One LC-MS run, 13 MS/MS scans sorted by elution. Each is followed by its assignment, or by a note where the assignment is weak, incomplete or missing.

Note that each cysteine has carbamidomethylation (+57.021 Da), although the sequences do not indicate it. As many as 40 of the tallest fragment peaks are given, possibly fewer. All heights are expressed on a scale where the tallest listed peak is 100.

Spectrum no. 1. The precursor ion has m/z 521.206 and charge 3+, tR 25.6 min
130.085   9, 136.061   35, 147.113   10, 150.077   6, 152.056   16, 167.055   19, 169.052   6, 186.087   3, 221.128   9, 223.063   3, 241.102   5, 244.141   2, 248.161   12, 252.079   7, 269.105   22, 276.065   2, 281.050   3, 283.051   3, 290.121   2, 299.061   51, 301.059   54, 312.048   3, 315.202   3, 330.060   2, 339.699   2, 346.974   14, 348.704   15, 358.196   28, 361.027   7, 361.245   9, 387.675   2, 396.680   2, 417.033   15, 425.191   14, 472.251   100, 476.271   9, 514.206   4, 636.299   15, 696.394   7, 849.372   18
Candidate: MHSTGTGS[Phospho]SCDLTK
How sure: leaning, 80%
Alternative assignments: MHSTGTGSS[Phospho]CDLTK (doubtful, 20%)
Too few site-determining ions to place the modification firmly.
Assigned peaks, assuming the first:
130.085   9 (y1-17), 136.061   35 (?), 147.113   10 (y1), 150.077   6 (?), 152.056   16 (?), 167.055   19 (?), 169.052   6 (?), 186.087   3 (?), 221.128   9 (?), 223.063   3 (?), 241.102   5 (?), 244.141   2 (?), 248.161   12 (y2), 252.079   7 (?), 269.105   22 (b2), 276.065   2 (?), 281.050   3 (?), 283.051   3 (?), 290.121   2 (?), 299.061   51 (?), 301.059   54 (?), 312.048   3 (?), 315.202   3 (?), 330.060   2 (?), 339.699   2 (?), 346.974   14 (?), 348.704   15 (?), 358.196   28 (?), 361.027   7 (?), 361.245   9 (y3), 387.675   2 (?), 396.680   2 (y7-98^2), 417.033   15 (?), 425.191   14 (y8-98^2), 472.251   100 (?), 476.271   9 (y4), 514.206   4 (b5), 636.299   15 (y5), 696.394   7 (?), 849.372   18 (y8-98)

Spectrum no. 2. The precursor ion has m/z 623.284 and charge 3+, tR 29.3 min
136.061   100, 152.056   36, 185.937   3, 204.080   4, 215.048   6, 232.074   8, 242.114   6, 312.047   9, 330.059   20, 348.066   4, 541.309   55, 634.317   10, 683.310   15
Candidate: ACTGLSGPGSGSKS[Phospho]PPATR
How sure: doubtful, 30%
Alternative assignments: ACTGLSGPGSGS[Phospho]KSPPATR (doubtful, 10%); ACTGLS[Phospho]GPGSGSKSPPATR (doubtful, 10%); ACTGLSGPGS[Phospho]GSKSPPATR (doubtful, 5%)
Too few site-determining ions to place the modification firmly.
Assigned peaks, assuming the first:
136.061   100 (?), 152.056   36 (?), 185.937   3 (?), 204.080   4 (a2), 215.048   6 (?), 232.074   8 (b2), 242.114   6 (int. SGP), 312.047   9 (?), 330.059   20 (?), 348.066   4 (?), 541.309   55 (y5), 634.317   10 (y14-98^2), 683.310   15 (y14^2)

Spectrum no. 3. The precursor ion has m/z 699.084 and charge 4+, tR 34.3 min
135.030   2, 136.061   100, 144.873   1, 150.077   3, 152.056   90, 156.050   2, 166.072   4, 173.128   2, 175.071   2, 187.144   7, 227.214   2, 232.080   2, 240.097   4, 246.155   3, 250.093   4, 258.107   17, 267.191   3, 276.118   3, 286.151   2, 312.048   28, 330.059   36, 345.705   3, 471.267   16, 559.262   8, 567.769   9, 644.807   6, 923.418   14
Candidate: SSTLGQEERPPEPPPGPPSKSS[Phospho]PQAR
How sure: tentative, 40%
Alternative assignments: SSTLGQEERPPEPPPGPPSKS[Phospho]SPQAR (doubtful, 10%); SSTLGQEERPPEPPPGPPS[Phospho]KSSPQAR (doubtful, 10%)
Too few site-determining ions to place the modification firmly.
Assigned peaks, assuming the first:
135.030   2 (?), 136.061   100 (?), 144.873   1 (?), 150.077   3 (?), 152.056   90 (?), 156.050   2 (?), 166.072   4 (?), 173.128   2 (?), 175.071   2 (b2), 187.144   7 (?), 227.214   2 (?), 232.080   2 (?), 240.097   4 (?), 246.155   3 (y2), 250.093   4 (?), 258.107   17 (b3-18), 267.191   3 (?), 276.118   3 (b3), 286.151   2 (?), 312.048   28 (?), 330.059   36 (?), 345.705   3 (?), 471.267   16 (y4), 559.262   8 (?), 567.769   9 (y10^2), 644.807   6 (y12^2), 923.418   14 (?)

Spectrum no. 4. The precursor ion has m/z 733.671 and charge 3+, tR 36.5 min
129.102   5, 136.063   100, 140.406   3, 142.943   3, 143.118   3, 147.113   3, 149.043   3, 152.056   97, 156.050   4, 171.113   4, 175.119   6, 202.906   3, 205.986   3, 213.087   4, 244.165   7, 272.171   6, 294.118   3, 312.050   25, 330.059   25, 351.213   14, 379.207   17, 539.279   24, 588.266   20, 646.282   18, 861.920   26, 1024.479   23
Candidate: GLAHPPSYSNPPVYHGNS[Phospho]PK
How sure: fairly confident, 90%
Formula: C96H140N27O31P
Bond coverage: 5 of 19
Residues whose order the peaks leave open: G1-L2, A3-H4, P5-N10, P11-S18
Assigned peaks:
129.102   5 (y1-18), 136.063   100 (?), 140.406   3 (?), 142.943   3 (?), 143.118   3 (a2), 147.113   3 (y1), 149.043   3 (?), 152.056   97 (?), 156.050   4 (?), 171.113   4 (b2), 175.119   6 (?), 202.906   3 (?), 205.986   3 (?), 213.087   4 (?), 244.165   7 (y2), 272.171   6 (?), 294.118   3 (?), 312.050   25 (?), 330.059   25 (?), 351.213   14 (a4), 379.207   17 (b4), 539.279   24 (y10-98^2), 588.266   20 (y10^2), 646.282   18 (int. PPSYSN), 861.920   26 (y16-98^2), 1024.479   23 (b10)

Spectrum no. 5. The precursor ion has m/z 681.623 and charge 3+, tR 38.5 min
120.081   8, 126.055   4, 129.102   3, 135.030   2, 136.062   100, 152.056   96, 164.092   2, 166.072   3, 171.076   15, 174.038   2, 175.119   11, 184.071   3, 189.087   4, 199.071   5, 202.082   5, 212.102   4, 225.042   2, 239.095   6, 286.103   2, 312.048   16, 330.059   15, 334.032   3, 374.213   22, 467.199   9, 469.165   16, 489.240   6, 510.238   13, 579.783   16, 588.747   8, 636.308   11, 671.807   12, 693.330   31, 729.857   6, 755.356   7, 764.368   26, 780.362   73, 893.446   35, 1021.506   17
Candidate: ESSNS[Phospho]VSNHQLSGFDQAR
How sure: leaning, 70%
Alternative assignments: ES[Phospho]SNSVSNHQLSGFDQAR (doubtful, 15%); ESS[Phospho]NSVSNHQLSGFDQAR (doubtful, 10%)
Too few site-determining ions to place the modification firmly.
Assigned peaks, assuming the first:
120.081   8 (immonium F), 126.055   4 (?), 129.102   3 (?), 135.030   2 (?), 136.062   100 (?), 152.056   96 (?), 164.092   2 (?), 166.072   3 (?), 171.076   15 (?), 174.038   2 (?), 175.119   11 (y1), 184.071   3 (int. SN-18), 189.087   4 (a2), 199.071   5 (b2-18), 202.082   5 (int. SN), 212.102   4 (?), 225.042   2 (?), 239.095   6 (?), 286.103   2 (b3-18), 312.048   16 (?), 330.059   15 (?), 334.032   3 (?), 374.213   22 (y3), 467.199   9 (int. SNHQ), 469.165   16 (?), 489.240   6 (y4), 510.238   13 (?), 579.783   16 (y10^2), 588.747   8 (?), 636.308   11 (y5), 671.807   12 (y12-17^2), 693.330   31 (y6), 729.857   6 (y13^2), 755.356   7 (?), 764.368   26 (y14-98^2), 780.362   73 (y7), 893.446   35 (y8), 1021.506   17 (y9)

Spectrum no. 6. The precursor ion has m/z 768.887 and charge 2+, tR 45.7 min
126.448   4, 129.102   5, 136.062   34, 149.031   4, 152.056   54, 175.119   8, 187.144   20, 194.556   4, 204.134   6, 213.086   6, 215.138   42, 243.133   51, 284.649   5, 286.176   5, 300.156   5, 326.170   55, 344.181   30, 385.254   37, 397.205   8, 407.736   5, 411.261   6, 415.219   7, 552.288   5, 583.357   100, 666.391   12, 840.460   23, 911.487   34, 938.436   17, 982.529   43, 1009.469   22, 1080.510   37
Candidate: IETIAASST[Phospho]PTPIR
How sure: fairly confident, 85%
Alternative assignments: IETIAAS[Phospho]STPTPIR (doubtful, 5%); IETIAASS[Phospho]TPTPIR (doubtful, 5%)
Too few site-determining ions to place the modification firmly.
Formula: C63H110N17O25P
Bond coverage: 8 of 13
Residues whose order the peaks leave open: I1-E2, S7-T9, P10-T11, P12-I13
Assigned peaks, assuming the first:
126.448   4 (?), 129.102   5 (?), 136.062   34 (?), 149.031   4 (?), 152.056   54 (?), 175.119   8 (y1), 187.144   20 (?), 194.556   4 (?), 204.134   6 (?), 213.086   6 (?), 215.138   42 (a2), 243.133   51 (b2), 284.649   5 (?), 286.176   5 (int. TIA), 300.156   5 (?), 326.170   55 (b3-18), 344.181   30 (b3), 385.254   37 (y3), 397.205   8 (?), 407.736   5 (?), 411.261   6 (?), 415.219   7 (int. ETIA), 552.288   5 (?), 583.357   100 (y5), 666.391   12 (y6-98), 840.460   23 (y8-98), 911.487   34 (y9-98), 938.436   17 (y8), 982.529   43 (y10-98), 1009.469   22 (y9), 1080.510   37 (y10)

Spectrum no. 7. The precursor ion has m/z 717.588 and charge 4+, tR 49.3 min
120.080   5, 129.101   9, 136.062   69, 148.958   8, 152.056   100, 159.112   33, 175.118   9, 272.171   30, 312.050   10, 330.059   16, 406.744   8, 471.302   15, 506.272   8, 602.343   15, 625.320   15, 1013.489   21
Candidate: SVISHSVTSDM[Oxidation]QTIEQES[Phospho]PIMAKPR
How sure: leaning, 70%
Alternative assignments: S[Phospho]VISHSVTSDM[Oxidation]QTIEQESPIMAKPR (doubtful, 5%); SVISHSVTSDM[Oxidation]QT[Phospho]IEQESPIMAKPR (doubtful, 5%)
Too few site-determining ions to place the modification firmly.
Assigned peaks, assuming the first:
120.080   5 (?), 129.101   9 (?), 136.062   69 (?), 148.958   8 (?), 152.056   100 (?), 159.112   33 (a2), 175.118   9 (y1), 272.171   30 (y2), 312.050   10 (?), 330.059   16 (?), 406.744   8 (y7^2), 471.302   15 (y4), 506.272   8 (b5-18), 602.343   15 (y5), 625.320   15 (?), 1013.489   21 (b10)

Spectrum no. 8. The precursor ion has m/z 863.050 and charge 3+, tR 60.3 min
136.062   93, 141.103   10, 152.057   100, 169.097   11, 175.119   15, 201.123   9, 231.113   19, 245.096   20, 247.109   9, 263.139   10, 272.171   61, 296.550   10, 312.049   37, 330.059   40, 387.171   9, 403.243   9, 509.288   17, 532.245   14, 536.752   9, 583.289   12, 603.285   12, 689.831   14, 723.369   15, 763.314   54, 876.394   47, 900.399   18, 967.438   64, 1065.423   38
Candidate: VM[Oxidation]TIPYQPM[Oxidation]PASS[Phospho]PVICAGGQDR
How sure: tentative, 50%
Alternative assignments: VM[Oxidation]TIPYQPM[Oxidation]PAS[Phospho]SPVICAGGQDR (doubtful, 20%); VM[Oxidation]TIPY[Phospho]QPM[Oxidation]PASSPVICAGGQDR (doubtful, 15%); VM[Oxidation]T[Phospho]IPYQPM[Oxidation]PASSPVICAGGQDR (doubtful, 5%)
Too few site-determining ions to place the modification firmly.
Assigned peaks, assuming the first:
136.062   93 (?), 141.103   10 (?), 152.057   100 (?), 169.097   11 (?), 175.119   15 (y1), 201.123   9 (?), 231.113   19 (?), 245.096   20 (?), 247.109   9 (b2), 263.139   10 (?), 272.171   61 (?), 296.550   10 (?), 312.049   37 (?), 330.059   40 (?), 387.171   9 (?), 403.243   9 (?), 509.288   17 (?), 532.245   14 (y5), 536.752   9 (?), 583.289   12 (?), 603.285   12 (y6), 689.831   14 (?), 723.369   15 (?), 763.314   54 (y7), 876.394   47 (y8), 900.399   18 (?), 967.438   64 (?), 1065.423   38 (?)

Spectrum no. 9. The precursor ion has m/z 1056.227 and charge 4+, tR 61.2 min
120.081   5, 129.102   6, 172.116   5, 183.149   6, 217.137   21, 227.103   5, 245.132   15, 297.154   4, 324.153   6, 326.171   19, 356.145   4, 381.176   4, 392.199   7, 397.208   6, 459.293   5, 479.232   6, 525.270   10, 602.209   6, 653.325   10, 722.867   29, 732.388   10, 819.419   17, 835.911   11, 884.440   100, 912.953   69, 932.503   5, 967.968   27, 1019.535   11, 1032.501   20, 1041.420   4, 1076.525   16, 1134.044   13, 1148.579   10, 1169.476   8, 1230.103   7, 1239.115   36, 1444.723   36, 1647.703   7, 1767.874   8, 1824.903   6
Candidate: MLFSPEEMDLS[Phospho]QEQPLDAQQGPPEPAQESLSGSESKPK
How sure: leaning, 75%
Alternative assignments: MLFS[Phospho]PEEMDLSQEQPLDAQQGPPEPAQESLSGSESKPK (doubtful, 15%)
Too few site-determining ions to place the modification firmly.
Assigned peaks, assuming the first:
120.081   5 (immonium F), 129.102   6 (y1-18), 172.116   5 (?), 183.149   6 (?), 217.137   21 (a2), 227.103   5 (int. PE), 245.132   15 (b2), 297.154   4 (int. PAQ), 324.153   6 (int. PPE), 326.171   19 (int. PLD), 356.145   4 (int. PEE), 381.176   4 (int. GPPE), 392.199   7 (b3), 397.208   6 (int. PLDA), 459.293   5 (y4), 479.232   6 (b4), 525.270   10 (int. PLDAQ), 602.209   6 (int. PEEMD), 653.325   10 (int. PLDAQQ), 722.867   29 (y14^2), 732.388   10 (y7), 819.419   17 (y8), 835.911   11 (y16^2), 884.440   100 (y17^2), 912.953   69 (y18^2), 932.503   5 (y9), 967.968   27 (y19-18^2), 1019.535   11 (y10), 1032.501   20 (y20-17^2), 1041.420   4 (?), 1076.525   16 (y21^2), 1134.044   13 (y22^2), 1148.579   10 (y11), 1169.476   8 (?), 1230.103   7 (y24-18^2), 1239.115   36 (y24^2), 1444.723   36 (y14), 1647.703   7 (b14-98), 1767.874   8 (y17), 1824.903   6 (y18)

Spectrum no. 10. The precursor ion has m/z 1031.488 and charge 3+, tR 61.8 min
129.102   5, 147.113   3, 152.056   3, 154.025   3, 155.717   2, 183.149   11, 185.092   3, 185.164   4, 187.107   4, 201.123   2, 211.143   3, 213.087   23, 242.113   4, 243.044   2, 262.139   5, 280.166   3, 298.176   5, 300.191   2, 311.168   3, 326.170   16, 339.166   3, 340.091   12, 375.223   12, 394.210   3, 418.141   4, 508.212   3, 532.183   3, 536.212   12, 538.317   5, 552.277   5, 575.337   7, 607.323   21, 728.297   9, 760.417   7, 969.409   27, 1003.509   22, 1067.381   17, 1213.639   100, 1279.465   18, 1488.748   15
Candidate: SAT[Phospho]PVNCEQPDILVSSTPINEGQTVLDK
How sure: leaning, 75%
Alternative assignments: S[Phospho]ATPVNCEQPDILVSSTPINEGQTVLDK (doubtful, 25%)
Too few site-determining ions to place the modification firmly.
Assigned peaks, assuming the first:
129.102   5 (y1-18), 147.113   3 (y1), 152.056   3 (?), 154.025   3 (?), 155.717   2 (?), 183.149   11 (int. PI-28), 185.092   3 (int. PD-28), 185.164   4 (?), 187.107   4 (int. VS), 201.123   2 (int. TV), 211.143   3 (int. PI), 213.087   23 (int. PD), 242.113   4 (b3-98), 243.044   2 (?), 262.139   5 (y2), 280.166   3 (?), 298.176   5 (?), 300.191   2 (int. LVS), 311.168   3 (int. PVN), 326.170   16 (int. PDI), 339.166   3 (b4-98), 340.091   12 (b3), 375.223   12 (y3), 394.210   3 (?), 418.141   4 (int. CEQ), 508.212   3 (a5), 532.183   3 (int. NCEQ), 536.212   12 (b5), 538.317   5 (?), 552.277   5 (b6-98), 575.337   7 (y5), 607.323   21 (y11^2), 728.297   9 (int. PVNCEQ), 760.417   7 (y7), 969.409   27 (b9-98), 1003.509   22 (y9), 1067.381   17 (b9), 1213.639   100 (y11), 1279.465   18 (b11), 1488.748   15 (y14)

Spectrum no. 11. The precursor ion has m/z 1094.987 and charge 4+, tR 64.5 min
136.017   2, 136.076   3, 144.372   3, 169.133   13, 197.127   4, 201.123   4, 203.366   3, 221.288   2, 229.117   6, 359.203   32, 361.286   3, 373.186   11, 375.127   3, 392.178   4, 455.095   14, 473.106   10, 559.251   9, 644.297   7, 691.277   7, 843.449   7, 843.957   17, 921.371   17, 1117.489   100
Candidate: VEYTPYEEGLHSVDVTYDGSPVPSS[Phospho]PFQVPVTEGCDPSR
How sure: doubtful, 20%
Alternative assignments: VEYTPYEEGLHSVDVTYDGS[Phospho]PVPSSPFQVPVTEGCDPSR (doubtful, 15%); VEYT[Phospho]PYEEGLHSVDVTYDGSPVPSSPFQVPVTEGCDPSR (doubtful, 5%)
Too few site-determining ions to place the modification firmly.
Assigned peaks, assuming the first:
136.017   2 (?), 136.076   3 (immonium Y), 144.372   3 (?), 169.133   13 (int. PV-28), 197.127   4 (int. PV), 201.123   4 (a2), 203.366   3 (?), 221.288   2 (?), 229.117   6 (b2), 359.203   32 (y3), 361.286   3 (?), 373.186   11 (int. PFQ), 375.127   3 (?), 392.178   4 (b3), 455.095   14 (?), 473.106   10 (?), 559.251   9 (y10^2), 644.297   7 (?), 691.277   7 (y6), 843.449   7 (?), 843.957   17 (?), 921.371   17 (y8), 1117.489   100 (y10)

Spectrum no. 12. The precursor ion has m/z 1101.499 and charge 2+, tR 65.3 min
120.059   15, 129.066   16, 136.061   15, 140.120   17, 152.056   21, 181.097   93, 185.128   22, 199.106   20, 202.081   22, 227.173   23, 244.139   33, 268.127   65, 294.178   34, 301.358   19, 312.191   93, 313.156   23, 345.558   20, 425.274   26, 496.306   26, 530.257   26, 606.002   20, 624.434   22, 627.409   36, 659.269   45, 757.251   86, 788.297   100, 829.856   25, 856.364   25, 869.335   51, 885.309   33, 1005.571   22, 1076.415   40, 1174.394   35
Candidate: RSS[Phospho]SSGDQSSDSLNSPTLLAL
How sure: doubtful, 30%
Alternative assignments: RSSSS[Phospho]GDQSSDSLNSPTLLAL (doubtful, 20%); RS[Phospho]SSSGDQSSDSLNSPTLLAL (doubtful, 20%); RSSS[Phospho]SGDQSSDSLNSPTLLAL (doubtful, 15%)
Too few site-determining ions to place the modification firmly.
Assigned peaks, assuming the first:
120.059   15 (?), 129.066   16 (?), 136.061   15 (?), 140.120   17 (?), 152.056   21 (?), 181.097   93 (?), 185.128   22 (y2-18), 199.106   20 (?), 202.081   22 (?), 227.173   23 (?), 244.139   33 (b2), 268.127   65 (?), 294.178   34 (int. PTL-18), 301.358   19 (?), 312.191   93 (int. PTL), 313.156   23 (b3-98), 345.558   20 (?), 425.274   26 (int. PTLL), 496.306   26 (?), 530.257   26 (?), 606.002   20 (?), 624.434   22 (?), 627.409   36 (y6), 659.269   45 (b7-98), 757.251   86 (b7), 788.297   100 (b15^2), 829.856   25 (?), 856.364   25 (?), 869.335   51 (?), 885.309   33 (b8), 1005.571   22 (?), 1076.415   40 (b11-98), 1174.394   35 (b11)

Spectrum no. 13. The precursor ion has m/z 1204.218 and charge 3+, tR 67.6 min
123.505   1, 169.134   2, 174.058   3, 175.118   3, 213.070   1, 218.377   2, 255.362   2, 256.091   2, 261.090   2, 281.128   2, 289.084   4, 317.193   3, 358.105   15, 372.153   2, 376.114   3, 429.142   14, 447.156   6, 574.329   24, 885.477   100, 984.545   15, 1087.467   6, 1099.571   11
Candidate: [Acetyl]-MDSAGQDINLNS[Phospho]PNKGLLSDSMTDVPVDTGVAAR
How sure: tentative, 50%
Alternative assignments: [Acetyl]-MDSAGQDINLNSPNKGLLSDS[Phospho]MTDVPVDTGVAAR (doubtful, 20%); [Acetyl]-MDSAGQDINLNSPNKGLLS[Phospho]DSMTDVPVDTGVAAR (doubtful, 15%)
Too few site-determining ions to place the modification firmly.
Assigned peaks, assuming the first:
123.505   1 (?), 169.134   2 (?), 174.058   3 (b1), 175.118   3 (y1), 213.070   1 (?), 218.377   2 (?), 255.362   2 (?), 256.091   2 (?), 261.090   2 (a2), 281.128   2 (?), 289.084   4 (b2), 317.193   3 (y3), 358.105   15 (b3-18), 372.153   2 (int. AGQD), 376.114   3 (b3), 429.142   14 (b4-18), 447.156   6 (b4), 574.329   24 (y6), 885.477   100 (y9), 984.545   15 (y10), 1087.467   6 (b10), 1099.571   11 (y11)

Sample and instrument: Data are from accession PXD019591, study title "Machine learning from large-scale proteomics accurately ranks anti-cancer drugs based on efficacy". The sample under study is from Homo sapiens. Sample conditions: material: cancer cell line. Proteins were cut into peptides with trypsin. Instrument for these spectra: Q Exactive Plus.